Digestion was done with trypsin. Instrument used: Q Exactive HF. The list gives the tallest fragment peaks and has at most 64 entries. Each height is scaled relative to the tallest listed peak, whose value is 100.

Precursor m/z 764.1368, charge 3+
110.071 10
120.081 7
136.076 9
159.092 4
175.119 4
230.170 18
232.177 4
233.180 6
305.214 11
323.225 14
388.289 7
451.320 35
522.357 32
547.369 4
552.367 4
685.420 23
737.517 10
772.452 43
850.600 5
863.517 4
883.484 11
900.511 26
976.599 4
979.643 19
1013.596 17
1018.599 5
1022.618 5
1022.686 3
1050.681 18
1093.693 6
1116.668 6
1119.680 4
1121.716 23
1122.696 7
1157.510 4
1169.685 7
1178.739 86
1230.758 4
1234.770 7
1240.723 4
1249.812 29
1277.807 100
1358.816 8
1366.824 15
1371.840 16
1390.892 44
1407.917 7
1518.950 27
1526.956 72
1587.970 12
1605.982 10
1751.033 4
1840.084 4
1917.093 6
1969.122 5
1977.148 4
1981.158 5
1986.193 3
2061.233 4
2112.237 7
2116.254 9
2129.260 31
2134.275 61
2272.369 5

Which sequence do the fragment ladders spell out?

Precursor at m/z 764.1368 and 3+, hence neutral mass 2289.389 Da.

y ions in order from the C-terminus, measured from water plus a proton (19.018):
y1 451.320: +432.302 = K(+304.21)
y2 522.357: +71.037 = A
y3 685.420: +163.063 = Y
y4 772.452: +87.032 = S
y5 900.511: +128.059 = Q
y6 1013.596: +113.085 = L/I
y(n) 1169.685: +156.089 = perhaps R, or G + V (order unknown)
y(n) 1240.723: +71.038 = A
Difference between MH+ and the last y ion: 1049.67 = an open gap

With a proton (1.007) as the starting point, the b ladder from the N-terminus reads:
b1 737.517: +736.510 = K(+304.21) with the terminal +304.21
b2 850.600: +113.083 = L/I
b3 979.643: +129.043 = E
b4 1050.681: +71.038 = A
b5 1121.716: +71.035 = A
b6 1178.739: +57.023 = G
b7 1277.807: +99.068 = V
b8 1390.892: +113.085 = L/I
b9 1518.950: +128.058 = Q
b10 1605.982: +87.032 = S
b12 1840.084: +234.102 = perhaps A + Y, or F + S, or H + P (order unknown)
End of the b ladder to MH+ - H2O: 432.30 = K(+304.21)

It matches (tmtpro)-K(tmtpro)IEAAGVIQSYAK(tmtpro), which is 2289.388 Da by calculation. These steps cannot tell L from I.

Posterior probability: 0.99
Marked peaks:
451.320	y1
522.357	y2
685.420	y3
772.452	y4
900.511	y5
1013.596	y6
1169.685	y8
1240.723	y9
737.517	b1
850.600	b2
979.643	b3
1050.681	b4
1121.716	b5
1178.739	b6
1277.807	b7
1390.892	b8
1518.950	b9
1605.982	b10
1840.084	b12
883.484	y5-NH3
1587.970	b10-H2O
1751.033	b11-H2O
1022.686	a4
1249.812	a7
136.076	imm. Y
305.214	whole tag